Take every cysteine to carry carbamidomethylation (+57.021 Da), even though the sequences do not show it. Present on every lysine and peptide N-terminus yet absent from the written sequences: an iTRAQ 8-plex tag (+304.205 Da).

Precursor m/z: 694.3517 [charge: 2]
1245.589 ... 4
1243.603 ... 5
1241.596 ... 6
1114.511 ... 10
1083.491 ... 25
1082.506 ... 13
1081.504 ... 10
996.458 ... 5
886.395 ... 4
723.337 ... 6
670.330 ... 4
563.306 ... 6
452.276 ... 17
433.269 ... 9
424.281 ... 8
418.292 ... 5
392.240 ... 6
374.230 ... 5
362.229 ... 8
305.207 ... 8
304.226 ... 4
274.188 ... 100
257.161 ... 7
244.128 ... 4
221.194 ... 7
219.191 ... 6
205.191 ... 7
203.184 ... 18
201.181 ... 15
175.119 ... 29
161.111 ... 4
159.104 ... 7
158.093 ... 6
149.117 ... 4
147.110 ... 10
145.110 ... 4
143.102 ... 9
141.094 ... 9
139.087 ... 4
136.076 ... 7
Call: SGNCYLDVR, almost certain, 99%
Mods: only the fixed ones
Chemical formula: C51[13C]7H94N17[15N]O19S
Monoisotopic mass: 1386.6869 Da
Precursor mass error: +1.4 ppm
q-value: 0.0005
Measured neutral mass: 1386.689 Da
Identified fragments:
274.188	y2
175.119	y1
1114.511	b7
136.076	immonium Y
257.161	y2-NH3
158.093	y1-NH3
723.337	b4
392.240	b1
563.306	b3
996.458	y8
886.395	b5

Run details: This one is from Sus scrofa domesticus. The proteins underwent trypsin digestion. Note that the data were acquired on Orbitrap Fusion with HCD fragmentation.